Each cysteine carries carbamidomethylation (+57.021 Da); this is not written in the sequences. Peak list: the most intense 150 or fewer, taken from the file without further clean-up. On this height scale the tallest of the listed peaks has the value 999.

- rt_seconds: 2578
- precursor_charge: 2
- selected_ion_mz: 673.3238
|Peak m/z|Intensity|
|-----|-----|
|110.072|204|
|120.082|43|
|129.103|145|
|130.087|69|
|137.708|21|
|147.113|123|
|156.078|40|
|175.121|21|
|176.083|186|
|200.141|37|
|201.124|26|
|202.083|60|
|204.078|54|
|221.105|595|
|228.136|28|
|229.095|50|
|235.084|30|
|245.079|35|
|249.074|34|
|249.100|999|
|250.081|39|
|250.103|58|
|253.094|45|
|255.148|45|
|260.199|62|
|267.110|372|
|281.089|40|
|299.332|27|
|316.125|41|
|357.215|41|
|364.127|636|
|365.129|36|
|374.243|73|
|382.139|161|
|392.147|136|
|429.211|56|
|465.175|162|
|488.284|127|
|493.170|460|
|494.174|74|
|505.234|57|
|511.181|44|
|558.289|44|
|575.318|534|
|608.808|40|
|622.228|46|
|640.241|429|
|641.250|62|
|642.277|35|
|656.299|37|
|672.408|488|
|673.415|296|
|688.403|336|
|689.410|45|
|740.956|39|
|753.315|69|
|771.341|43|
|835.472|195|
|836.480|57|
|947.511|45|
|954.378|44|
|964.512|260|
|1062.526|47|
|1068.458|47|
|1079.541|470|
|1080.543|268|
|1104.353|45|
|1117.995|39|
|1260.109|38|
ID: EHDEFLSNNLK
Probability correct: 0.99
Could also be: nothing close
PTMs: none
Chemical formula: C58H88N16O21
Matched intensity: 74%
Bonds covered: 10 of 10
Protein's organism: Homo sapiens
Measured neutral mass: 1344.633 Da
Fragment assignments:
y1: 147.11
y2: 260.20
y3: 374.24
y4: 488.28
y5: 575.32
y6: 688.40
y7: 835.47
y8: 964.51
y9: 1079.54
y10^2: 608.81
b2: 267.11
b3: 382.14
b4: 511.18
b6: 771.34
y1-H2O: 129.10
y1-NH3: 130.09
y3-NH3: 357.22
y5-NH3: 558.29
y9-NH3: 1062.53
b2-H2O: 249.10
b3-H2O: 364.13
b4-H2O: 493.17
b5-H2O: 640.24
b6-H2O: 753.32
internal-NL-CO: 200.14
internal-LS: 201.12
internal-SN: 202.08
internal-NL: 228.14
internal-NN: 229.10
internal-DE: 245.08
internal-HD: 253.09
internal-SNN: 316.13
internal-DEF: 392.15
internal-LSNN: 429.21
internal-DEFL: 505.23
H immonium: 110.07
F immonium: 120.08
b2-H2O M+1: 250.10
b3-H2O M+1: 365.13
b4-H2O M+1: 494.17
y6 M+1: 689.41
y7 M+1: 836.48
y9 M+1: 1080.54

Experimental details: Sample species: Homo sapiens. The method of fragmentation was HCD.